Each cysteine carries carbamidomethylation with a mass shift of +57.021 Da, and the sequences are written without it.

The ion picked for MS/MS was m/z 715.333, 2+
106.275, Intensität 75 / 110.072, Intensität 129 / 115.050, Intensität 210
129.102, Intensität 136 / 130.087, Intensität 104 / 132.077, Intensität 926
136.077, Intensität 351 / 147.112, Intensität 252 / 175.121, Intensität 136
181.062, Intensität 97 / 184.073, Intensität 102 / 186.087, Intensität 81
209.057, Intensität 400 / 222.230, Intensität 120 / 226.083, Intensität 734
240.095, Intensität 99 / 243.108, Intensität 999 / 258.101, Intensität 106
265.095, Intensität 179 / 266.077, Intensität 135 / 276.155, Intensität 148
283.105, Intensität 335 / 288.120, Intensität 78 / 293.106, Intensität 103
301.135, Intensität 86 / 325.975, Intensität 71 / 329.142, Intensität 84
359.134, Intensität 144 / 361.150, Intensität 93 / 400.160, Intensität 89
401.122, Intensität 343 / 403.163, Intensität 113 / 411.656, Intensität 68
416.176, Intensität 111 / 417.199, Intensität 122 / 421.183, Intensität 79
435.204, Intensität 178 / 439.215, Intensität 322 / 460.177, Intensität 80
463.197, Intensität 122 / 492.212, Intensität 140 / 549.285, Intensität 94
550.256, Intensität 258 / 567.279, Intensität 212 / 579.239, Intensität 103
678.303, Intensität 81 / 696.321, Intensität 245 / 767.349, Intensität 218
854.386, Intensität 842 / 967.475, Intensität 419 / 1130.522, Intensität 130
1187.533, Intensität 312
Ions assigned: 129.102 (y_1-H2O), 130.087 (y_1-NH3), 136.077 (imm(Y)), 147.112 (y_1), 186.087 (internal-QG), 226.083 (b_2-NH3), 243.108 (b_2), 276.155 (y_2), 283.105 (b_3-NH3), 288.120 (internal-SAE), 416.176 (internal-SAEQ), 439.215 (y_3), 463.197 (b_4), 550.256 (y_4-NH3), 567.279 (y_4), 678.303 (y_5-H2O), 696.321 (y_5), 767.349 (y_6), 854.386 (y_7), 967.475 (y_8), 1130.522 (y_9)
Interpretation: NQGYISAEQYEK, firm, 99%
PTMs: none | Molecular formula: C62H92N16O23 | Monoisotopic mass: 1428.6521 Da | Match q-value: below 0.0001 | Organism: Streptococcus pneumoniae | Precursor neutral mass: 1428.651 Da | Order not fixed by the main ion series: N1-Q2

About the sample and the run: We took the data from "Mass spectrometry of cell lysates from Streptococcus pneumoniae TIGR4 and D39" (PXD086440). Species in the dataset: Streptococcus pneumoniae TIGR4 and Streptococcus pneumoniae D39. The sample: strain: TIGR4; genotype: wild type; material: cell lysate; extract: size-exclusion fractions 4-5, >10 kDa, SDS-PAGE band. Protease used: trypsin. Instrument | Q Exactive HF.